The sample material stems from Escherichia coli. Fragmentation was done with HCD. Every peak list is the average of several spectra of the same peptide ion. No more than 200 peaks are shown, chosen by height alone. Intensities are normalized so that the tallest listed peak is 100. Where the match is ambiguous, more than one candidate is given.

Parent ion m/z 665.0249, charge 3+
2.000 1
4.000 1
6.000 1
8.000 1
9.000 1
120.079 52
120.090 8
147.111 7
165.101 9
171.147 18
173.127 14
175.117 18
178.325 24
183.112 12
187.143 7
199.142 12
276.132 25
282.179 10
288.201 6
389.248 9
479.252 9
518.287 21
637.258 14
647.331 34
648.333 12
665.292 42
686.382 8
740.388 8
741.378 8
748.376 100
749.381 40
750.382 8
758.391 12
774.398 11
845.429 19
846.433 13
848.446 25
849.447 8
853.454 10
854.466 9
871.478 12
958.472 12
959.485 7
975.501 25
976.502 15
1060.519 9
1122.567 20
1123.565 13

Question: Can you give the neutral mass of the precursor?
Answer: With 1.00728 as the proton mass, (m/z − 1.00728) × 3 = 1992.053 Da.

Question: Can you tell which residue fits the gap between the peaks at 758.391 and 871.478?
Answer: Observed difference: 113.087. Matching residue: leucine or isoleucine (L/I). Residue mass: 113.084.

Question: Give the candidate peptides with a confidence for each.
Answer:
- VTVSNLSGIFQVTEETIR | 99%

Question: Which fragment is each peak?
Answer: 120.08: immonium F | 173.13: a(2) | 175.12: y(1) | 183.11: b(2)-H2O | 276.13: FQ internal | 282.18: b(3)-H2O | 288.20: y(2) | 389.25: y(3) | 479.25: y(8)-H2O^2+ | 518.29: y(4) | 647.33: y(5) | 648.33: y(5) M+1 | 740.39: b(8)-H2O | 741.38: b(8)-NH3 | 748.38: y(6) | 749.38: y(6) M+1 | 750.38: y(6) M+2 | 758.39: b(8) | 871.48: b(9) | 958.47: y(8)-NH3 | 959.49: y(8)-NH3 M+1 | 975.50: y(8) | 976.50: y(8) M+1 | 1122.57: y(9) | 1123.57: y(9) M+1

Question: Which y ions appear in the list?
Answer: y1, y2, y3, y4, y5, y6, y8 and y9.